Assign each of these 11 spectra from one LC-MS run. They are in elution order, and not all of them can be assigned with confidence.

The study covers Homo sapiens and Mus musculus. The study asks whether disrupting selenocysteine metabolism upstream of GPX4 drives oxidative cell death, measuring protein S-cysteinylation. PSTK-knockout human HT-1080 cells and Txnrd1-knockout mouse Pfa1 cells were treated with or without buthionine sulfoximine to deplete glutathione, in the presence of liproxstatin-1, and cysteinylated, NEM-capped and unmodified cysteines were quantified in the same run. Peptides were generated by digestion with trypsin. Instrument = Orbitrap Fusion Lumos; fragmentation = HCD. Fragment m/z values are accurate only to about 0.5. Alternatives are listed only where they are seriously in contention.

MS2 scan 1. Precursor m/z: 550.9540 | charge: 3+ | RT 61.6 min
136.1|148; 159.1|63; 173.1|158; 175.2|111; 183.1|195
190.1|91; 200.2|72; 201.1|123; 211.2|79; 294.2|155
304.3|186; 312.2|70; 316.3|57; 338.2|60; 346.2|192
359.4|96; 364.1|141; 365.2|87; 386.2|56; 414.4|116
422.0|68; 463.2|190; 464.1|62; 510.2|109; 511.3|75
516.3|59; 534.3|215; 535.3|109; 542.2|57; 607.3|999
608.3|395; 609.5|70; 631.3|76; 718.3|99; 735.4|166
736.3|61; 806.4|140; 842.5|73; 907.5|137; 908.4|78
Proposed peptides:
#1 [+42.0106]-ASYVAPLTAQPATYR [0.85]
Bond coverage: 12 of 14
Residues the ladder does not order: A1-S2, A12-T13
Peak annotations:
y1	175.2
y2	338.2
y4	510.2
y5	607.3
y5 2+	304.3
y6	735.4
y7	806.4
y8	907.5
b2	201.1
b3	364.1
b4	463.2
b5	534.3
b6	631.3
y6-NH3	718.3
b2-H2O	183.1
b3-H2O	346.2
b5-H2O	516.3
b8-H2O 2+	414.4
a2	173.1
Imm-Y	136.1
b4 13C	464.1
y5 13C	608.3
y6 13C	736.3
y8 13C	908.4

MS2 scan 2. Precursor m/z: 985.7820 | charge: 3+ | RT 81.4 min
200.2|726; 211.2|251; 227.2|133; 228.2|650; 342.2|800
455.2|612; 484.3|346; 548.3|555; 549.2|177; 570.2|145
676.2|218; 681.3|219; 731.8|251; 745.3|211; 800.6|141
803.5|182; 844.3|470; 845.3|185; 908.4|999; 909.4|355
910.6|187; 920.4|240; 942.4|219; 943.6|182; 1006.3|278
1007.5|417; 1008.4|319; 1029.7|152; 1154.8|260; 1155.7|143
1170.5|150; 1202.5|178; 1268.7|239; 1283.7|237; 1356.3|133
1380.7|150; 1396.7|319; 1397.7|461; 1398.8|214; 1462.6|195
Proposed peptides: no confident match

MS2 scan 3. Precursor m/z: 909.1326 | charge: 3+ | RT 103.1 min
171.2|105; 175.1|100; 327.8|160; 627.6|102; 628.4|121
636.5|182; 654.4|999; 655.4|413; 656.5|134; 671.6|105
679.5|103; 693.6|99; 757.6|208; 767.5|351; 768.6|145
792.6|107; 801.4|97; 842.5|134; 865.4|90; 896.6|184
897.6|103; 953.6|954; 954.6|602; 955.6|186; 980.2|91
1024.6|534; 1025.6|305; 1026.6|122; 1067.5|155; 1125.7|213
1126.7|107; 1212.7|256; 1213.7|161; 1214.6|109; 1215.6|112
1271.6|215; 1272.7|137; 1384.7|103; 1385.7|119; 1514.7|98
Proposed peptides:
#1 KTFSHELSDFGLESTAGEIPVVAIR plus a sodium ion in place of a proton (+21.982 Da), site not determined [0.90]
From protein: Protein disulfide-isomerase A3 (PDIA3, P30101)
Species: Homo sapiens
Peak annotations:
y1	175.1
y6	654.4
y6 2+	327.8
y7	767.5
y8	896.6
y9	953.6
y10	1024.6
y11	1125.7
y12	1212.7
y13 2+	671.6
b7	865.4
b9	1067.5
b11	1271.6
b11 2+	636.5
b12	1384.7
b13 2+	757.6
b18 2+	980.2
b15-H2O 2+	842.5
y6 13C	655.4
y7 13C	768.6
y8 13C	897.6
y9 13C	954.6
y10 13C	1025.6
y11 13C	1126.7
y12 13C	1213.7
b11 13C	1272.7

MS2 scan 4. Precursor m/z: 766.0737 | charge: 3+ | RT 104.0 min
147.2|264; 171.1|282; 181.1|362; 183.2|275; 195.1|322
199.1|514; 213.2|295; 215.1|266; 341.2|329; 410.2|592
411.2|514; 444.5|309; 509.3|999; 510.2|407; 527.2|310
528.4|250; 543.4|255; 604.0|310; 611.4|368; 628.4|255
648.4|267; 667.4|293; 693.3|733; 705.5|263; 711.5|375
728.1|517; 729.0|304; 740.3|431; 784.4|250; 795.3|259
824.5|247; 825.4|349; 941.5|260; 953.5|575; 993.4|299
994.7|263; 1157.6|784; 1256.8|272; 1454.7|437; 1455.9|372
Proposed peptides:
#1 [+42.0106]-LGQSVTTIPTVGFNVETVTYK [0.70]
Peak annotations:
y1	147.2
y3	411.2
y4	510.2
y5	611.4
y6	740.3
y8	953.5
y10	1157.6
y11	1256.8
y13	1454.7
y13 2+	728.1
y14 2+	784.4
b2	213.2
b3	341.2
b3 2+	171.1
b5	527.2
b6	628.4
b2-H2O	195.1
b4-H2O	410.2
b8-H2O	824.5
b8-NH3	825.4
y13 13C	1455.9

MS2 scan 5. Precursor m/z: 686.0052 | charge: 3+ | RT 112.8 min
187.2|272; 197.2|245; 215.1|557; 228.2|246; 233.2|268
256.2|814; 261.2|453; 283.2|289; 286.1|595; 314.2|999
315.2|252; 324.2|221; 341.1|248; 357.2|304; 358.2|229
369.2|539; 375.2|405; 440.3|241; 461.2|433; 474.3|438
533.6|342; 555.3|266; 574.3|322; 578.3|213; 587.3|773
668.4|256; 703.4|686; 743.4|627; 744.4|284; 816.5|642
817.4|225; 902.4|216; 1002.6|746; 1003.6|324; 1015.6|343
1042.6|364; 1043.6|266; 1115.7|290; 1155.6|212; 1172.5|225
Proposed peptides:
#1 [+42.0106]-DGVFLYFEDNAGVIVNNK [0.90]
Bond coverage: 10 of 17
From protein: Large ribosomal subunit protein uL14 (RPL23, P62829)
Species: Homo sapiens
Residues the ladder does not order: D1-G2, Y6-F7, E8-A11, G12-V13, N17-K18
Peak annotations:
y2	261.2
y3	375.2
y4	474.3
y5	587.3
y7	743.4
y11	1172.5
b2	215.1
b3	314.2
b4	461.2
b5	574.3
y3-H2O	357.2
y6-H2O	668.4
a2	187.2
a3	286.1
y7 13C	744.4

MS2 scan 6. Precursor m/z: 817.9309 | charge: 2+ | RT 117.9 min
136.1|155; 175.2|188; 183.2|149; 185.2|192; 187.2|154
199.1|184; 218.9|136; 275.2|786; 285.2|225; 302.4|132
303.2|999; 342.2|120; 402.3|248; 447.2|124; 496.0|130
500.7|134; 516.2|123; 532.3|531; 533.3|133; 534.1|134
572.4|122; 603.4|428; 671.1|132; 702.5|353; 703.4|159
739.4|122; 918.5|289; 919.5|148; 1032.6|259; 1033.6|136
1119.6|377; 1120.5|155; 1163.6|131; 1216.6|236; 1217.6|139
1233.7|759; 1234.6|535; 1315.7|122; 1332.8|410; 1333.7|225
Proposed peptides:
#1 [+42.0106]-IFVNSNTDVAPFLR [0.80]
Peak annotations:
y1	175.2
y4	532.3
y5	603.4
y6	702.5
y8	918.5
y10	1119.6
y11	1233.7
y12	1332.8
b2	303.2
b3	402.3
b4	516.2
y11-NH3	1216.6
y12-NH3	1315.7
b2-H2O	285.2
a2	275.2
y9 or b9	1032.6
y4 13C	533.3
y6 13C	703.4
y8 13C	919.5
y10 13C	1120.5
y11-NH3 13C	1217.6
y11 13C	1234.6
y12 13C	1333.7

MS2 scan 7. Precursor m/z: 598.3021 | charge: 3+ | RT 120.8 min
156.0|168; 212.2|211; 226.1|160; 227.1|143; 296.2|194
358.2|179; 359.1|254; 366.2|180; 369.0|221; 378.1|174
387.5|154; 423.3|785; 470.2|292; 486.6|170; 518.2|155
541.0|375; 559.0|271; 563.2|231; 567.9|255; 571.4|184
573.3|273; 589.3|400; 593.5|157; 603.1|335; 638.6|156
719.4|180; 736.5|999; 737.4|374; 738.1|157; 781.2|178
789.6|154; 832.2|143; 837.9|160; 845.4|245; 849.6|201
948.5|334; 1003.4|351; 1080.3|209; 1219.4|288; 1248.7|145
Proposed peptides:
#1 [+42.0106]-FWFAHNVLFNVSNR [0.35]
Peak annotations:
y5	589.3
y6	736.5
y6 2+	369.0
y7	849.6
y8	948.5
b5 2+	366.2
b6	845.4
b6 2+	423.3
b9 2+	603.1
y5-H2O	571.4
y6-NH3	719.4
b2-H2O or y3-H2O	358.2
y3-NH3 or b2-NH3	359.1
y6 13C	737.4

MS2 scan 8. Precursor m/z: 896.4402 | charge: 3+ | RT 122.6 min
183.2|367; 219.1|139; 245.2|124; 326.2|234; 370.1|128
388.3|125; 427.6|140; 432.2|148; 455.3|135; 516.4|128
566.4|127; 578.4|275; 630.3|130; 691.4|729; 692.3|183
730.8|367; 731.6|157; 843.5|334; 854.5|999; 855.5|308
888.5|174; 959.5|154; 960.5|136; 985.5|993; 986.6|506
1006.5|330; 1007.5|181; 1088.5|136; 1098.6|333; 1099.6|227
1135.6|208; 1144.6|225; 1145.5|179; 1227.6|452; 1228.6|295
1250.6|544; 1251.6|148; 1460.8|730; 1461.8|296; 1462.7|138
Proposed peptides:
#1 [+42.0106]-HGLEVIYMIEPIDEYC[+125.0477]VQQLK [0.40]
Peak annotations:
y3	388.3
y4	516.4
y6	843.5
y7	1006.5
y8	1135.6
y9	1250.6
y11	1460.8
y11 2+	730.8
b5	578.4
b6	691.4
b7	854.5
b8	985.5
b9	1098.6
b10	1227.6
b2-H2O	219.1
b6 13C	692.3
b7 13C	855.5
b8 13C	986.6
y7 13C	1007.5
b9 13C	1099.6
b10 13C	1228.6
y9 13C	1251.6
y11 13C	1461.8

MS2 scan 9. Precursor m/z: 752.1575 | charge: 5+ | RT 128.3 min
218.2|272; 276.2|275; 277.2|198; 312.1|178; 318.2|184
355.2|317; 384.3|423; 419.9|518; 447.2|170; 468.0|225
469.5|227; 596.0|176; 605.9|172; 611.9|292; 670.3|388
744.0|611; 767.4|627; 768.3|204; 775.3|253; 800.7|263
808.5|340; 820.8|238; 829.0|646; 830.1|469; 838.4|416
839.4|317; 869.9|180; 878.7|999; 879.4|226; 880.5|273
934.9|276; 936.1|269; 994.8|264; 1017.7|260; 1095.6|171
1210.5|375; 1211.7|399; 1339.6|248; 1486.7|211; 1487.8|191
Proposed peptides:
#1 FQSSAVM[+15.9949]ALQEAC[+125.0477]ESYLVGLFEDTNLC[+125.0477]AIHAK via the M+2 peak [0.98]
Bond coverage: 12 of 31
From protein: Histone H3 (H3f4, A0A8I4SYN6)
Species: Mus musculus
Residues the ladder does not order: F1-Q2, S3-A8, L9-L17, T24-N25, L26-I29, A31-K32
Peak annotations:
y2	218.2
y3	355.2
y7	880.5
y9	1095.6
y10	1210.5
y10 2+	605.9
y11	1339.6
y11 2+	670.3
y12	1486.7
y12 2+	744.0
y13 2+	800.7
y14 2+	829.0
y15 2+	878.7
b2	276.2
b8	838.4
b8 2+	419.9
y6 2+ or b7 2+	384.3
y6 or b7	767.4
b16-H2O 2+ or y16 2+	934.9
y12 13C	1487.8

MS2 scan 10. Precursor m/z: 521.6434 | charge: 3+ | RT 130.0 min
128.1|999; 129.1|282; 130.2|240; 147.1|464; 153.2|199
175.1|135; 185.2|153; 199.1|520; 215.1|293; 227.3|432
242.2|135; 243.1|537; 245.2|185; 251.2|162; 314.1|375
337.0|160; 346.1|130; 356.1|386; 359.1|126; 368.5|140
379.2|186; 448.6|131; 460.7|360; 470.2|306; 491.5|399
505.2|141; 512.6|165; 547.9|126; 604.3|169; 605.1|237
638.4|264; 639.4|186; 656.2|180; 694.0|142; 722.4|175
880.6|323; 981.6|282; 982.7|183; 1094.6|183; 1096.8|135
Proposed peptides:
#1 [+42.0106]-IAELLTELHQLIK [0.80]
Peak annotations:
y1	147.1
y5	638.4
y7	880.6
y8	981.6
y8 2+	491.5
y9	1094.6
y9 2+	547.9
y10 2+	604.3
y12 3+	470.2
b2	227.3
b3	356.1
y2-H2O	242.2
y2-NH3	243.1
a1	128.1
a2	199.1
y4 2+ or y6 3+	251.2
y8 13C	982.7

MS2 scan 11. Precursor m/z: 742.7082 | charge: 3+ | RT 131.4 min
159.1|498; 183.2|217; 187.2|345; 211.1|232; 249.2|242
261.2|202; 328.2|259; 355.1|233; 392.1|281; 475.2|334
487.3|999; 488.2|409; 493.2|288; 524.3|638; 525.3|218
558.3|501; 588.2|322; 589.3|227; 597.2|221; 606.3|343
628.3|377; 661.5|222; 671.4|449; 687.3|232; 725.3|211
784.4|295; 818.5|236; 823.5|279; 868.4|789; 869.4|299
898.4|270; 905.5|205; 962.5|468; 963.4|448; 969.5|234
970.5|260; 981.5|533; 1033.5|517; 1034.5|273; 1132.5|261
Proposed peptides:
#1 [+42.0106]-YADTLFDILVAGSM[+15.9949]LAPGGTR [0.55]
Peak annotations:
y5	487.3
y6	558.3
y7	671.4
y8	818.5
y9	905.5
y10	962.5
y11	1033.5
y12	1132.5
b3	392.1
b4	493.2
b5	606.3
b7	868.4
b8	981.5
b10 2+	597.2
b12 2+	661.5
b4-H2O	475.2
a2	249.2
b10-H2O 2+ or b5-H2O	588.2
y5 13C	488.2
b7 13C	869.4
y11 13C	1034.5